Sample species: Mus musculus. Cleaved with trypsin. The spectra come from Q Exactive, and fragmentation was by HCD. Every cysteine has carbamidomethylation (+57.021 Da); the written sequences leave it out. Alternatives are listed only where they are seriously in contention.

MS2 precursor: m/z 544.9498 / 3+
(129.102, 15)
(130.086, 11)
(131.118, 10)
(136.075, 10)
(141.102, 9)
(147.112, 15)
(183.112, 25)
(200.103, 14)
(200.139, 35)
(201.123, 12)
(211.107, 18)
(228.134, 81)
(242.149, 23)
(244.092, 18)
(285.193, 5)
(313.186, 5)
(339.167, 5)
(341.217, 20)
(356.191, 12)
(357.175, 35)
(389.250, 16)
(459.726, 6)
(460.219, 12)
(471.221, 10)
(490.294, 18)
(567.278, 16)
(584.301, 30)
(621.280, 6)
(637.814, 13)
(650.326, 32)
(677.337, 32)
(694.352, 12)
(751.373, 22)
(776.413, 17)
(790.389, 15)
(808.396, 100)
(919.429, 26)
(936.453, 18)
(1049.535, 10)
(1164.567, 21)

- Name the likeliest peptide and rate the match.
  INLQDLQGTCTK(gg)K
Match probability: 99%

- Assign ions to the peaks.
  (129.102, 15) [y1-18]
(130.086, 11) [y1-17]
(131.118, 10) [?]
(136.075, 10) [?]
(141.102, 9) [?]
(147.112, 15) [y1]
(183.112, 25) [?]
(200.103, 14) [?]
(200.139, 35) [a2]
(201.123, 12) [?]
(211.107, 18) [b2-17]
(228.134, 81) [b2]
(242.149, 23) [internal LQ]
(244.092, 18) [internal QD]
(285.193, 5) [?]
(313.186, 5) [?]
(339.167, 5) [?]
(341.217, 20) [b3]
(356.191, 12) [internal NLQ]
(357.175, 35) [internal LQD]
(389.250, 16) [y2]
(459.726, 6) [y7-18^2]
(460.219, 12) [y7-17^2]
(471.221, 10) [internal NLQD]
(490.294, 18) [y3]
(567.278, 16) [b5-17]
(584.301, 30) [b5]
(621.280, 6) [?]
(637.814, 13) [y10-18^2]
(650.326, 32) [y4]
(677.337, 32) [?]
(694.352, 12) [y11-18^2]
(751.373, 22) [y5]
(776.413, 17) [?]
(790.389, 15) [y6-18]
(808.396, 100) [y6]
(919.429, 26) [y7-17]
(936.453, 18) [y7]
(1049.535, 10) [y8]
(1164.567, 21) [y9]

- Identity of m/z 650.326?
  The annotation at m/z 650.326 is y4, which stands for the last 4 residues (CTKK), charge 1+.